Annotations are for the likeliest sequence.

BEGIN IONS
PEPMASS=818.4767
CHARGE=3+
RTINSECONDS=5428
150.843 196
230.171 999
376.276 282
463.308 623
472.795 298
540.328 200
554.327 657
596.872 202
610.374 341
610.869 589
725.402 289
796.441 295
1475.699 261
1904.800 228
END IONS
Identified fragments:
376.276	y1 +K(+229.16)
463.308	y2 +S
610.374	y3 +F
725.402	y4 +D
796.441	y5 +A
472.795	b4(2+)
554.327	b5(2+) +Y
610.869	b6(2+) +L
230.171	intact tag
Leading candidate: (+229.16)-LDK(+229.16)EYLPIGGLADFSK(+229.16) (secure, 99%)
Modifications: a TMT 6/10/11-plex tag on the N-terminus, a TMT 6/10/11-plex tag on K3 and a TMT 6/10/11-plex tag on K16 | Theoretical neutral mass: 2452.4186 Da | Explained intensity: 80% | Protein match: Aspartate aminotransferase, mitochondrial (got2a, Q7SYK7) | Order not shown by the fragments: L1-E4, P7-L11

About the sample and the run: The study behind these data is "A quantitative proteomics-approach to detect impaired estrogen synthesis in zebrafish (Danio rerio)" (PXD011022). In terms of species, the sample is from Danio rerio. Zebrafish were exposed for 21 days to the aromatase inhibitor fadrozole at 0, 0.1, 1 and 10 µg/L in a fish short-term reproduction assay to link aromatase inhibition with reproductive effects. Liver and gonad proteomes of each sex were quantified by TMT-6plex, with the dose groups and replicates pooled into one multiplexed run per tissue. Sample conditions: material: liver; time: 21 days exposure. Digested with trypsin. The spectra were recorded on Q Exactive.